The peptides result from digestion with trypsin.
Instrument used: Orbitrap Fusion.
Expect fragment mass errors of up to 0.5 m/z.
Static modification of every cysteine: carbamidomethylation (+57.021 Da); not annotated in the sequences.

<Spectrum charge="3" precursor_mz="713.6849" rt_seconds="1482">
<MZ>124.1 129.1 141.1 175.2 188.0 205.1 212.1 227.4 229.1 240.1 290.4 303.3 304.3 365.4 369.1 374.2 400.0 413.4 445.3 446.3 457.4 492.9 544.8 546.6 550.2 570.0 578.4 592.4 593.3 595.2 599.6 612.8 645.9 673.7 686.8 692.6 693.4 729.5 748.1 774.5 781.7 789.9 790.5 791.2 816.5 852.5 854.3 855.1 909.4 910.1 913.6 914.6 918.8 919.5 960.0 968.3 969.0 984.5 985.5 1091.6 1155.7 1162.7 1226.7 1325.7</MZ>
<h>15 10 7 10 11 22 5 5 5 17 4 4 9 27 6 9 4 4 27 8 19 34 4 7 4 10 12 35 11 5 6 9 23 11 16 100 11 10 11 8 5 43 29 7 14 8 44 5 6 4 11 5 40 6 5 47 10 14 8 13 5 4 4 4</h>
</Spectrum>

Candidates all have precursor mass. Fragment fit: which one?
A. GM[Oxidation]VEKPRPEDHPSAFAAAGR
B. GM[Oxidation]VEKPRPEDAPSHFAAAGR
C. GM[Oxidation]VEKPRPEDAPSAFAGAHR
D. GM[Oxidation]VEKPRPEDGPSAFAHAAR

GM[Oxidation]VEKPRPEDAPSHFAAAGR, listed as B. For the b and y ions, the match counts are 19 for A, 25 for B, 20 for C and 15 for D.

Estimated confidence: confident
Peak annotations: 175.2 y1, 205.1 b2, 303.3 y3, 304.3 b3, 365.4 y7^2+, 374.2 y4, 445.3 y5, 446.3 y5 isotope, 457.4 y9^2+, 492.9 y10^2+, 550.2 y11^2+, 578.4 b10^2+, 592.4 y6, 593.3 y6 isotope, 612.8 y17^3+, 645.9 y18^3+, 729.5 y7, 774.5 b14^2+, 789.9 y15^2+, 816.5 y8, 854.3 y16^2+, 913.6 y9, 914.6 y9 isotope, 918.8 y17^2+ or b17^2+, 968.3 y18^2+, 984.5 y10, 985.5 y10 isotope, 1155.7 b10, 1226.7 b11, 1325.7 y13